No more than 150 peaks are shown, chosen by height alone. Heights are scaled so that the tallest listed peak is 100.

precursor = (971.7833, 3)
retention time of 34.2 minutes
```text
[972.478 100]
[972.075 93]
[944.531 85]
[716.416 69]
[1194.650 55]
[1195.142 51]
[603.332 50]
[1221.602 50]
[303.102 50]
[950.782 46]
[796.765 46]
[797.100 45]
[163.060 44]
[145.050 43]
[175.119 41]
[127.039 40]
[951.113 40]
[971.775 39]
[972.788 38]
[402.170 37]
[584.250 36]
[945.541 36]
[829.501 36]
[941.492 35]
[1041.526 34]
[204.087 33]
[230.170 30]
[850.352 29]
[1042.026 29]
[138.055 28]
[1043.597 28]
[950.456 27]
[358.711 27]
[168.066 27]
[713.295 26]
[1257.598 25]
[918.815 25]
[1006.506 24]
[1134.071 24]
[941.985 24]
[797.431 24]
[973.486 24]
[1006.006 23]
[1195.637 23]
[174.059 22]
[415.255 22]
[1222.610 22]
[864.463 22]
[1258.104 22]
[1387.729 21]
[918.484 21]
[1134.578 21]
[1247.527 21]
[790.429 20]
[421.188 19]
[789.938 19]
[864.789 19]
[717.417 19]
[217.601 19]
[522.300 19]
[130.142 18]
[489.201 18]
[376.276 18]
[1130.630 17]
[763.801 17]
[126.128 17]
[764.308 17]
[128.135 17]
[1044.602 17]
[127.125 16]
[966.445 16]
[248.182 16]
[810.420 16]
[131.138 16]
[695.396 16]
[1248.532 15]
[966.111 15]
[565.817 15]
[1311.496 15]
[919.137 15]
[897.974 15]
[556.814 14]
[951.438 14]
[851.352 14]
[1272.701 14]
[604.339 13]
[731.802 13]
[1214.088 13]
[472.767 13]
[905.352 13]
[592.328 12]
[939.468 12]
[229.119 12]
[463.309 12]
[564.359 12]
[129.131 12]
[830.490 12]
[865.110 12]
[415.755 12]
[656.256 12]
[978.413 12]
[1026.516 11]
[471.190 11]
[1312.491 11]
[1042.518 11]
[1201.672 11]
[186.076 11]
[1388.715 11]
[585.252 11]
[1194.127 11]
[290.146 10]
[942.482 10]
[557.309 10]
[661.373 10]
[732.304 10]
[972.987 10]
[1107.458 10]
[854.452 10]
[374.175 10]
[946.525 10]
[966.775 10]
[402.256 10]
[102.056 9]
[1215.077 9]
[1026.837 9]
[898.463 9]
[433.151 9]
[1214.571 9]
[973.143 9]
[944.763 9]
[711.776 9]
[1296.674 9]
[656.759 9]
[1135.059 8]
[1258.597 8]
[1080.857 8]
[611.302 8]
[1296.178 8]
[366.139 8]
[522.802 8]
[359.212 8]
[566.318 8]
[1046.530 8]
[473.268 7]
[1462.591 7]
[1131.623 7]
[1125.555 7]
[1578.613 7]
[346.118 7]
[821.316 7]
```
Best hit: (+229.16)-TASNIIDVSAADSQGM(+15.99)EQHEYMDR
P(correct): 0.99
Alternative assignments: none found
Modifications: a TMT 6/10/11-plex tag on the N-terminus and oxidation on M16; Molecular formula: C116[13C]4H190N33[15N]O46S2; Calculated monoisotopic mass: 2912.3119 Da; Intensity explained: 31%; Backbone bonds with an ion: 19 of 23; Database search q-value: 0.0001; Order not shown by the fragments: T1-A2, S3-N4, S13-Q14, G15-M16
What each peak is:
* 175.119 = y1
* 290.146 = y2
* 421.188 = y3
* 584.250 = y4
* 713.295 = y5
* 850.352 = y6
* 978.413 = y7
* 1107.458 = y8
* 656.256 = y10++
* 763.801 = y12++
* 821.316 = y13++
* 402.256 = b2
* 603.332 = b4
* 716.416 = b5
* 829.501 = b6
* 944.531 = b7
* 1043.597 = b8
* 1130.630 = b9
* 1201.672 = b10
* 1272.701 = b11
* 1387.729 = b12
* 711.776 = y11-NH3++
* 731.802 = y12-CH4SO++
* 1247.527 = y22-H2O++
* 966.111 = p-NH3+++
* 971.775 = p+++
* 102.056 = immonium E
* 230.170 = whole tag
* 126.128 = reporter
* 127.125 = reporter
* 128.135 = reporter
* 129.131 = reporter
* 130.142 = reporter
* 131.138 = reporter
* 585.252 = y4 iso1
* 604.339 = b4 iso1
* 656.759 = y10++ iso1
* 717.417 = b5 iso1
* 732.304 = y12-CH4SO++ iso1
* 764.308 = y12++ iso1
* 851.352 = y6 iso1
* 945.541 = b7 iso1
* 966.445 = p-NH3+++ iso1
* 966.775 = p-NH3+++ iso2
* 1044.602 = b8 iso1

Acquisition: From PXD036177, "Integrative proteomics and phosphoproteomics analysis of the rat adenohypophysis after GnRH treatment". The sample analysed here came from Rattus norvegicus. Digestion was done with trypsin. Fragmentation by HCD; spectra measured on Q Exactive HF.